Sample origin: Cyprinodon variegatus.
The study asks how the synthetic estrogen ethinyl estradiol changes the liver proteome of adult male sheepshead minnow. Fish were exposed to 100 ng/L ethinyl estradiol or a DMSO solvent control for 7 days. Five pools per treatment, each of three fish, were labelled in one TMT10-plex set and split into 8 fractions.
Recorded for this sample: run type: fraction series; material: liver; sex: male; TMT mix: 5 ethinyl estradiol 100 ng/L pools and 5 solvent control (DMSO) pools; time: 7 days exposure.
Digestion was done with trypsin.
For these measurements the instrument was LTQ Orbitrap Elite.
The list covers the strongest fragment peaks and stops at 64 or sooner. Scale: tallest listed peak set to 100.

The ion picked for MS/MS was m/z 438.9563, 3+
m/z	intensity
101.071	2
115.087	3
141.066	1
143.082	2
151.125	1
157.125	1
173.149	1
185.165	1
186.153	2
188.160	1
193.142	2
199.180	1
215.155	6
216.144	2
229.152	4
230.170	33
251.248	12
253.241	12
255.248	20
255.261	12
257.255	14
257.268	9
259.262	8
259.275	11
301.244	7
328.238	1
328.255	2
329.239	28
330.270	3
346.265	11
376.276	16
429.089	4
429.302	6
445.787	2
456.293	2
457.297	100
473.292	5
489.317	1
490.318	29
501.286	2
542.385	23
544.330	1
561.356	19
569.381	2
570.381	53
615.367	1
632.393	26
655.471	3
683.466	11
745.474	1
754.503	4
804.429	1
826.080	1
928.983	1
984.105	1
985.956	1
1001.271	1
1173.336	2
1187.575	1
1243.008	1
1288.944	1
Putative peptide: [TMT6plex]-VQLIAANK[TMT6plex]
Match probability: 99%
Modifications: a TMT 6/10/11-plex tag on the N-terminus and a TMT 6/10/11-plex tag on K8
Molecular formula: C54[13C]8H109N13[15N]2O15
Theoretical neutral mass: 1313.8437 Da
Bond coverage: 7 of 7
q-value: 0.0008
Protein match: 60S ribosomal protein L18a (A0A3Q2DED9)
Protein positions: 129-136
Taxon: Cyprinodon variegatus
Interpreted peaks: Imm-Q at 101.071 | int(AA-CO) at 115.087 | int(AA) at 143.082 | whole tag at 230.170 | a_1 at 301.244 | b_1 at 329.239 | y_1 at 376.276 | a_2 at 429.302 | b_2 at 457.297 | y_2-NH3 at 473.292 | y_2 at 490.318 | a_3 at 542.385 | y_3-NH3 at 544.330 | y_3 at 561.356 | b_3 at 570.381 | y_4-NH3 at 615.367 | y_4 at 632.393 | a_4 at 655.471 | b_4 at 683.466 | y_5 at 745.474 | b_5 at 754.503